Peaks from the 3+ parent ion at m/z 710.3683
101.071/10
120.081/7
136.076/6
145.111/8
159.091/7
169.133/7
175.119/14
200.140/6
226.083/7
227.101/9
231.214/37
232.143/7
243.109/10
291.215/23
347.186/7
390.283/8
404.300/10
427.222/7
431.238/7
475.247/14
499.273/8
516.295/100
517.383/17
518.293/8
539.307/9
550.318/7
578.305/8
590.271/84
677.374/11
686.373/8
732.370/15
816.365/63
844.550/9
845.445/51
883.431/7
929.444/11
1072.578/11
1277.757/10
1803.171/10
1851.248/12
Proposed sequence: [iTRAQ4plex]-AMQDPEIQNILTDPIMR - 99%
Modifications: an iTRAQ 4-plex tag on the N-terminus; Molecular formula: C88[13C]3H153N24[15N]O29S2; Calculated monoisotopic mass: 2128.0778 Da; Error: +2.5 ppm; Bond coverage: 9 of 16; Neutral mass: 2128.083 Da; Residues whose order the peaks leave open: A1-M2, P5-E6, N9-L11, T12-D13, P14-M16
Ions assigned: {"Q immonium": 101.071, "y1": 175.119, "int. PE": 227.101, "int. QN": 243.109, "b2": 347.186, "b3": 475.247, "y4-NH3": 499.273, "y4": 516.295, "b4": 590.271, "y6": 732.370, "b6": 816.365, "b7": 929.444, "y9": 1072.578}

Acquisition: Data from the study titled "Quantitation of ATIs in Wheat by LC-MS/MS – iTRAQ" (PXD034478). Species listed for the study: Triticum aestivum and Triticum turgidum subsp. durum. Recorded for this sample: material: wholemeal flour (grain); extract: total extractable protein (50% 1-propanol, Tris-HCl, DTT), tryptic peptides; itraq mix: control cultivar (114, 116) and ATI-silenced line (115, 117). The enzyme used for digestion was trypsin. Spectra were acquired on Q Exactive HF.